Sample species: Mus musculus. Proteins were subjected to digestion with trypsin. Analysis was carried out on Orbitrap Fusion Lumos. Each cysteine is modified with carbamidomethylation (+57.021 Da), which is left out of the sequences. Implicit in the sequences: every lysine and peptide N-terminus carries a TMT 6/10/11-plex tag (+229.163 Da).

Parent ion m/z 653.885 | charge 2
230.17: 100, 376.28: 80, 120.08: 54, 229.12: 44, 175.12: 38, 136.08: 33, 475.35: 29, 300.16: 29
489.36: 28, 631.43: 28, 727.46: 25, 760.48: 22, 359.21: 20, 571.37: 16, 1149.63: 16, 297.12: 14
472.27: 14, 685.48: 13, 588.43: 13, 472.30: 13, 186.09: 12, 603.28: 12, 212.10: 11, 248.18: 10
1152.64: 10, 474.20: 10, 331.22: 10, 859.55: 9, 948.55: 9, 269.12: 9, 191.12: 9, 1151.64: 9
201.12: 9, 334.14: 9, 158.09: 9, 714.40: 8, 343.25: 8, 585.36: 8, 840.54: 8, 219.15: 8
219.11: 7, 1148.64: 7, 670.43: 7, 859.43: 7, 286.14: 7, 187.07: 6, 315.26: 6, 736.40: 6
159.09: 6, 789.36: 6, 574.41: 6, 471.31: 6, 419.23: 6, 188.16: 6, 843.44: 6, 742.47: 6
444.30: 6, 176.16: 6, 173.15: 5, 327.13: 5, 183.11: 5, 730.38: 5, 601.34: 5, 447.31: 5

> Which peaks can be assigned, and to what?
175.12 is y1 +R; 736.40 is y6; 948.55 is y8 +LV; 359.21 is b1 +E; 472.30 is b2 +L; 571.37 is b3 +V; 670.43 is b4 +V; 727.46 is b5 +G; 840.54 is b6 +I; 158.09 is y1-NH3; 331.22 is a1; 444.30 is a2; 136.08 is imm Y; 230.17 is intact tag

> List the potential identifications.
ELVVGIYER
Est. probability: 99%

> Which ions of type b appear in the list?
b1, b2, b3, b4, b5 and b6.

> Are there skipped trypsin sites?
There are none.

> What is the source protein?
IQ motif and SEC7 domain-containing protein 3 (Iqsec3, Q3TES0), residues 829 to 837.